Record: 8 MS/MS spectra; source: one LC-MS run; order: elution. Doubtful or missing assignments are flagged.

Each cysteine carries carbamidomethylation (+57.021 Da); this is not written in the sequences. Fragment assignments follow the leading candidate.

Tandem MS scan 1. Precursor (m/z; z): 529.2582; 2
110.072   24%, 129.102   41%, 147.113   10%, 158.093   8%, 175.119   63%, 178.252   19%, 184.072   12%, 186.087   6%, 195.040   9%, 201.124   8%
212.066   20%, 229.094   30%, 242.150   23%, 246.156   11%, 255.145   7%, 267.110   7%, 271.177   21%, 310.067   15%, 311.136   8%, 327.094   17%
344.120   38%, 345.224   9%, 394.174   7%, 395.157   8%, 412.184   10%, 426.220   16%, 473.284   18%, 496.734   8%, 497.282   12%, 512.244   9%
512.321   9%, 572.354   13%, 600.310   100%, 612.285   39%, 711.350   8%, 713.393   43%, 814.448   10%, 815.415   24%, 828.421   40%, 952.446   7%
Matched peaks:
y1: 175.119
y5: 600.310
y6: 713.393
y7: 828.421
b2: 229.094
b3: 344.120
y1-NH3: 158.093
y4-NH3: 512.244
b2-NH3: 212.066
b3-NH3: 327.094
Peptide: NNDIAPQER isolated at M+1
Conf.: high
Competing matches: none in contention
Modifications: none

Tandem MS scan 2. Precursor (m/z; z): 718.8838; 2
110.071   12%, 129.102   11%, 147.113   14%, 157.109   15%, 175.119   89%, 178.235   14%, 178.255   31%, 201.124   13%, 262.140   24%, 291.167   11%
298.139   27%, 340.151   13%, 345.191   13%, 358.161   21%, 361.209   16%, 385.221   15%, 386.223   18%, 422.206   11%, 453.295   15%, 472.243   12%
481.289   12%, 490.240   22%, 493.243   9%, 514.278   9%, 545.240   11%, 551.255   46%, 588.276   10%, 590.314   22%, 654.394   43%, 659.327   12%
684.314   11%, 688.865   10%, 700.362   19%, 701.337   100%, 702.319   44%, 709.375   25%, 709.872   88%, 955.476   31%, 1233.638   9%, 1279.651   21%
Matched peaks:
y1: 175.119
y9: 955.476
y12: 1279.651
b4: 481.289
b10 2+: 514.278
y1-H2O: 157.109
a4: 453.295
precursor-H2O 2+: 709.375
precursor-NH3 2+: 709.872
internal PPASH: 490.240
Imm-H: 110.071
Peptide: RPNLPPASHGSFR isolated at M+1
Conf.: medium
Competing matches: none in contention

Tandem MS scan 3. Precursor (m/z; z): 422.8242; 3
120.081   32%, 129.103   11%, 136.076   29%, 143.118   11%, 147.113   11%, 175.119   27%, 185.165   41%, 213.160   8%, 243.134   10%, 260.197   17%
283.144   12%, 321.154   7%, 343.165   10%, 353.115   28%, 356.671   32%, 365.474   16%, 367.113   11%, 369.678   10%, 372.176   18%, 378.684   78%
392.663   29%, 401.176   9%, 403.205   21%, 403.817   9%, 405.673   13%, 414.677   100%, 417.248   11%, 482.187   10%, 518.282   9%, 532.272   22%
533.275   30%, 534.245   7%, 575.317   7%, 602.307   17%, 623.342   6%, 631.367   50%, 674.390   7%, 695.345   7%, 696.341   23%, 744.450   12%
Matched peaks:
y1: 175.119
y4: 403.205
y5: 534.245
y8 2+: 482.187
y9 3+: 365.474
y10 3+: 403.817
Imm-Y: 136.076
Peptide: GDMYVEMGGNR + a calcium ion in place of two protons (+37.947 Da) (site open)
Conf.: low
Competing matches: none in contention

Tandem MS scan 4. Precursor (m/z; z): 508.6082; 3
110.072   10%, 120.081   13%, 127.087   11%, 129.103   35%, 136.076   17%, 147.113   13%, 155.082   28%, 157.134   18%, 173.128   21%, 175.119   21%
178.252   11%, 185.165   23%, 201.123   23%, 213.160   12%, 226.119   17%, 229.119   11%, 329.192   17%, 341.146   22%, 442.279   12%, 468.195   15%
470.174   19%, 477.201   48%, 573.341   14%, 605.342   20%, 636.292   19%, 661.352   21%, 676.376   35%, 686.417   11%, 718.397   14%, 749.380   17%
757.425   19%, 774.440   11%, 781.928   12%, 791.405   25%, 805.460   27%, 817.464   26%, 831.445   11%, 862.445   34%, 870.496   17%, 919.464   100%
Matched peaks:
y1: 147.113
y7: 661.352
y8: 774.440
b6: 636.292
b7: 749.380
y1-H2O: 129.103
y9-NH3: 870.496
Imm-H: 110.072
Peptide: HPVCAAILAEIGSGK isolated at M+1
Conf.: medium
Competing matches: none in contention

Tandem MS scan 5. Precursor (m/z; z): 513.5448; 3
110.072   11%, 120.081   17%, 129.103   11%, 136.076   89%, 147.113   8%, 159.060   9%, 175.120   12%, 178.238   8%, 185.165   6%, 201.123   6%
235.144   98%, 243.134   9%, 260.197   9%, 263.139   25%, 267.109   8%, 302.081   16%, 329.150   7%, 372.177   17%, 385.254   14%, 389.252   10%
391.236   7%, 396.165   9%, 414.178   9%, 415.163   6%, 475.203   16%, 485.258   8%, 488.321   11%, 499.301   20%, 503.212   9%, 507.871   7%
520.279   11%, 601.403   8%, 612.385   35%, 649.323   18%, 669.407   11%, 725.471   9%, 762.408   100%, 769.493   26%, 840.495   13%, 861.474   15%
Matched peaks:
y1: 175.120
y6: 669.407
y12 3+: 475.203
precursor-NH3 3+: 507.871
Peptide: DGDDDQWPAVINR and a calcium ion in place of two protons (+37.947 Da), position not fixed by the fragments
Conf.: low
Competing matches: none in contention

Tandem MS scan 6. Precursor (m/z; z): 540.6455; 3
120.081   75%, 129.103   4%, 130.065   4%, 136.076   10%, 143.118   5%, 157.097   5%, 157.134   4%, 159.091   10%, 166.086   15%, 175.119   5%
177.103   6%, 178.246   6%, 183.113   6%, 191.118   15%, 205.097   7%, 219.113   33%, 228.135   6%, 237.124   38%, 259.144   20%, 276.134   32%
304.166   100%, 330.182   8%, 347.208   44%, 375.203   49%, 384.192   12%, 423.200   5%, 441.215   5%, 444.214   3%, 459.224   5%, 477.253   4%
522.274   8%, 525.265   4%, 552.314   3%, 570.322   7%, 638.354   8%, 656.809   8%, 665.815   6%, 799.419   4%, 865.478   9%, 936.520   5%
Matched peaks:
y4: 525.265
y5: 638.354
y8: 865.478
y9: 936.520
b5: 570.322
y1-H2O: 129.103
b5-H2O: 552.314
a3: 330.182
Imm-Y: 136.076
Peptide: QQTVILAGGLLNYTK isolated at M+1
Conf.: medium
Competing matches: none in contention

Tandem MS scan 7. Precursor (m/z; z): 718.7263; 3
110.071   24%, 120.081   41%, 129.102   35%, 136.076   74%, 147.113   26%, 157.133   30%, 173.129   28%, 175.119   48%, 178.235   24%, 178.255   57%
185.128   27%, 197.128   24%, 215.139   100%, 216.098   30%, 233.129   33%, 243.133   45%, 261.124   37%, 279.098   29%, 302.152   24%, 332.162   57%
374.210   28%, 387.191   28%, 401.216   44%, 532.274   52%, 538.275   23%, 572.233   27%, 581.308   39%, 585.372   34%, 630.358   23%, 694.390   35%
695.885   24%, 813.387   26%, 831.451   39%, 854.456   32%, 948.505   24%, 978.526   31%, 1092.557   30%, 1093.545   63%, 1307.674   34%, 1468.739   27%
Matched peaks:
y1: 147.113
b2: 185.128
y1-H2O: 129.102
a2: 157.133
Imm-H: 110.071
Imm-Y: 136.076
Peptide: IAHSYSLVELGDRQEVPLK
Conf.: low
Competing matches: DRQEQGVLTAEDLITVLPR isolated at M+1 (very low)

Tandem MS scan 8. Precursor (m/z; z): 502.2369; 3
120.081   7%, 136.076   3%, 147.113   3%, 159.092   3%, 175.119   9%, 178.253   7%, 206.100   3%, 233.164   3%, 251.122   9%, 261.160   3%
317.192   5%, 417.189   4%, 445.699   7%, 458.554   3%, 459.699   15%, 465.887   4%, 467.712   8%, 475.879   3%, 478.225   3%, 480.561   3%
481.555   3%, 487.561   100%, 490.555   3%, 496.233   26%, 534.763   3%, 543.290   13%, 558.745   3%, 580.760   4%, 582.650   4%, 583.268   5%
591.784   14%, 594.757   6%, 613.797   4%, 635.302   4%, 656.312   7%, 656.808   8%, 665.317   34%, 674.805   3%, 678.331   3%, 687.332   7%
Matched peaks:
y1: 175.119
y3: 317.192
y11 2+: 613.797
y12 2+: 687.332
y12 3+: 458.554
y12-H2O 2+: 678.331
a2: 251.122
precursor-H2O 3+: 496.233
Imm-F: 120.081
Peptide: MFNLLGFTPEAAR with a calcium ion in place of two protons (+37.947 Da) (unlocalised)
Conf.: very low
Competing matches: none in contention

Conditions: The sample analysed here came from Moorella thermoacetica ATCC 39073. Proteomics of the Moorella thermoacetica-CdS photosynthetic biohybrid system, aiming to clarify electron transport, CO2 fixation and energy production. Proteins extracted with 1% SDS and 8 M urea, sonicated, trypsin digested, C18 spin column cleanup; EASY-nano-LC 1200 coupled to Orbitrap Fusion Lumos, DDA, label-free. Recorded for this sample: strain: ATCC 39073. Digestion was done with trypsin. Data were collected with HCD fragmentation on Orbitrap Fusion Lumos.